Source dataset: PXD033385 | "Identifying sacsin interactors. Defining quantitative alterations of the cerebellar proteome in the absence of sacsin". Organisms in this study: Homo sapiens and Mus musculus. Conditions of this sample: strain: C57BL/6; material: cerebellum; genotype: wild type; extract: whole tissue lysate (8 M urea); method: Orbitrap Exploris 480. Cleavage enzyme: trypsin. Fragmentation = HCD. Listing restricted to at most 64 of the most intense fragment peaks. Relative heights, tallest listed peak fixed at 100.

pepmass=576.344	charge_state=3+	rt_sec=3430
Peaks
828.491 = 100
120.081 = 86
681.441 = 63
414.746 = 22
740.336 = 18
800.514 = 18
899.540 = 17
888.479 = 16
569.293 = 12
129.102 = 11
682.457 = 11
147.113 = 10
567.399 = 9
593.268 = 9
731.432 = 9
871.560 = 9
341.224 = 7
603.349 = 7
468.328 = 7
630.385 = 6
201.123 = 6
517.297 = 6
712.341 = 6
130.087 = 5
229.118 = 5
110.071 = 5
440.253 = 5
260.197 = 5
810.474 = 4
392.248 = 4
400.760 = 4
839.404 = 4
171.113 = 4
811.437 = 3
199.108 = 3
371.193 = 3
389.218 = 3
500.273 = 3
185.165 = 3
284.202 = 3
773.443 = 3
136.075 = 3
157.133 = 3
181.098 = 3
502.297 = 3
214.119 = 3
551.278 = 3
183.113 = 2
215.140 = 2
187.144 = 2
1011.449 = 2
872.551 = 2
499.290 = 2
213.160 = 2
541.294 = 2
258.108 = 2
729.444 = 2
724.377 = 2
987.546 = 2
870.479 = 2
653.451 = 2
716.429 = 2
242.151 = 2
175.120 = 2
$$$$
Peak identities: y_1 +K at 147.113 | y_2 +I at 260.197 | y_4 +QE at 517.297 | y_5 +I at 630.385 | y_6 +T at 731.432 | y_7 +P at 828.491 | y_7++ at 414.746 | b_4 at 468.328 | b_5 +V at 567.399 | b_5++ at 284.202 | b_6 +N at 681.441 | b_6++ at 341.224 | b_8 +FA at 899.540 | y_1-H2O at 129.102 | y_1-NH3 at 130.087 | y_4-H2O at 499.290 | y_4-NH3 at 500.273 | y_7-H2O at 810.474 | b_2-NH3++ at 120.081 | int. PT-CO at 171.113 | int. PT-H2O at 181.098 | int. VI-CO at 185.165 | int. TI-CO at 187.144 | int. PT at 199.108 | int. VI at 213.160 | int. VN at 214.119 | int. TI at 215.140 | int. IQ at 242.151 | int. QE at 258.108 | int. IQE at 371.193 | int. PTIQ at 440.253 | int. PTIQE at 569.293
First choice: VRVIVNFAPTIQEIK, confident, 99%
PTMs: none
Formula: C80H135N21O21
Explained intensity: 72%
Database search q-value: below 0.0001
From protein: Neuronal growth regulator 1 (Negr1, Q80Z24)
Position in protein: 211-225
Organism: Mus musculus
Order not fixed by the main ion series: V1-I4, F7-A8, Q12-E13
Probable second peptide in the scan: DRSSFFVNGLTLGGQK/3 at m/z 575.97, with y_5 at 502.297 | b_5 at 593.268 | y_6 at 603.349 | y_7 at 716.429 | b_6 at 740.336 | b_7 at 839.404